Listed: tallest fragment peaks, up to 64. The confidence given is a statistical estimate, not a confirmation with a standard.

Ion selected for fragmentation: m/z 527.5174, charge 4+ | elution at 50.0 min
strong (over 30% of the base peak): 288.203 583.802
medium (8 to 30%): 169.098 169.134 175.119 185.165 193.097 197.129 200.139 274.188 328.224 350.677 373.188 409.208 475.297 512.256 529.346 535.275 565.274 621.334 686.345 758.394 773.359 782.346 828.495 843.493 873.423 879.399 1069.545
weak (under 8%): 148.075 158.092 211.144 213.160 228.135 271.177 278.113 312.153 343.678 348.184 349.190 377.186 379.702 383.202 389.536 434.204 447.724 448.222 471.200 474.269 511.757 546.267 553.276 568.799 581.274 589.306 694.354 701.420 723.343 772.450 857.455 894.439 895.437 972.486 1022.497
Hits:
#1 (cam)-YKGGYFPAPPVDHFADLR | 0.60
#2 YK(cam)GGYFPAPPVDHFADLR | 0.10
Positional isomers that this scan does not fully resolve.
Neutral mass: 2106.040 Da
Assignments for the leading candidate: 158.092 (y1-NH3); 169.098 (int(PA)); 169.134 (int(PV-CO)); 175.119 (y1); 193.097 (a1); 197.129 (int(PV)); 271.177 (y2-NH3); 278.113 (int(GGY)); 288.203 (y2); 312.153 (int(PVD)); 349.190 (b2); 379.702 (y6++); 389.536 (y10+++); 409.208 (int(PPVD)); 471.200 (int(DHFA)); 474.269 (y4); 535.275 (y9++); 546.267 (int(PPVDH)); 583.802 (y10++); 621.334 (y5); 758.394 (y6); 773.359 (b6); 873.423 (y7); 972.486 (y8); 1069.545 (y9)

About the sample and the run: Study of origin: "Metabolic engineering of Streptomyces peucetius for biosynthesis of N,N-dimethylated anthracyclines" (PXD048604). Sample source (organism): Streptomyces peucetius subsp. caesius. Proteins were cut into peptides with trypsin. Setup: Q Exactive HF, HCD.